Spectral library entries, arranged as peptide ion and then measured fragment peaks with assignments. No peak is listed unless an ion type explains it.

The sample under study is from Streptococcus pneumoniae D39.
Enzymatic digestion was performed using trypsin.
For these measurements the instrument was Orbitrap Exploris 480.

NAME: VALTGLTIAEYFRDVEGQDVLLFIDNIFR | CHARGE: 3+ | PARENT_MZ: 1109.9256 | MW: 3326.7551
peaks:
385.247 / 1258 [b4]
442.266 / 1632 [b5]
549.314 / 4545 [y4]
638.386 / 1226 [b7-H2O]
664.348 / 2295 [y5]
777.424 / 2138 [y6]
924.503 / 6337 [y7]
1037.584 / 5746 [y8]
1150.660 / 4160 [y9]
1180.111 / 3542 [y19(2+)]
1244.634 / 2179 [y20(2+)]
1249.741 / 2815 [y10]
1280.161 / 5346 [y21(2+)]
1336.697 / 3152 [y22(2+)]
1364.749 / 1976 [y11]
1387.228 / 4152 [y23(2+)]
1387.721 / 9999 [y23(2+) iso1]
1472.255 / 2597 [y25(2+)]
1522.779 / 4238 [y26(2+)]
1550.836 / 2234 [b14]
1579.341 / 1637 [y27(2+)]
END
Estimated confidence: 0.99

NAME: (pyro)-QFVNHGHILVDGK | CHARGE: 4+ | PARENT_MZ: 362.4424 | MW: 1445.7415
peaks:
167.093 / 1227 [internal HG-CO]
186.124 / 1825 [y2-H2O]
187.109 / 824 [y2-NH3]
195.088 / 664 [internal HG]
204.134 / 9999 [y2]
231.113 / 4216 [a2]
252.109 / 801 [internal NH]
301.151 / 804 [y3-H2O]
319.161 / 5429 [y3]
396.886 / 579 [y11(3+)]
402.188 / 4665 [b7(2+)]
418.232 / 3278 [y4]
446.190 / 1011 [internal NHGH]
488.272 / 944 [y9(2+)]
531.314 / 2644 [y5]
775.366 / 937 [a7]
803.359 / 2656 [b7]
END
Estimated confidence: 0.99